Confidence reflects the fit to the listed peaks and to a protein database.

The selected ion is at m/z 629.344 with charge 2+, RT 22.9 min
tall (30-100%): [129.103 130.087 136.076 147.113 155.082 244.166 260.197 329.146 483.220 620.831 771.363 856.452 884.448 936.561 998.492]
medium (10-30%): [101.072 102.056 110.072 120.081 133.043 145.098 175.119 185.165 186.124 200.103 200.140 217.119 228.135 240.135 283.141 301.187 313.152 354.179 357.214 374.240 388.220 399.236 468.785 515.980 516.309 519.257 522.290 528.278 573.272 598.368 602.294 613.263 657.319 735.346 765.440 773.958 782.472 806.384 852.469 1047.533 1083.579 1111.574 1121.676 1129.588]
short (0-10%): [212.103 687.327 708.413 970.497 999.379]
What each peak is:
m/z 102.056: immonium E
m/z 129.103: y1-H2O
m/z 130.087: y1-NH3
m/z 147.113: y1
m/z 260.197: y2
m/z 301.187: y5^2
m/z 357.214: y3-NH3
m/z 374.240: y3
m/z 399.236: b3
m/z 528.278: b4
m/z 620.831: parent-NH3^2
m/z 657.319: b5
m/z 771.363: b6
m/z 856.452: a7
m/z 884.448: b7
m/z 970.497: a8
m/z 998.492: b8
m/z 1083.579: y9-H2O
m/z 1111.574: b9
Likeliest peptide: RLEEENINLK
Reliability: almost certain, 99%
Competing matches: none in contention
PTMs: none | Molecular formula: C53H92N16O19 | Calculated monoisotopic mass: 1256.6725 Da | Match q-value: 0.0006 | From protein: Major antigen-like (LOC116302485, A0A6P8ILG1) | Position in protein: 1582-1591 | Precursor neutral mass: 1256.673 Da

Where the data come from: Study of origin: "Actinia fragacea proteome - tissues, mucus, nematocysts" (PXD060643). Organism of origin: Actinia fragacea. Cleavage enzyme: trypsin. Instrument: Q Exactive HF, HCD.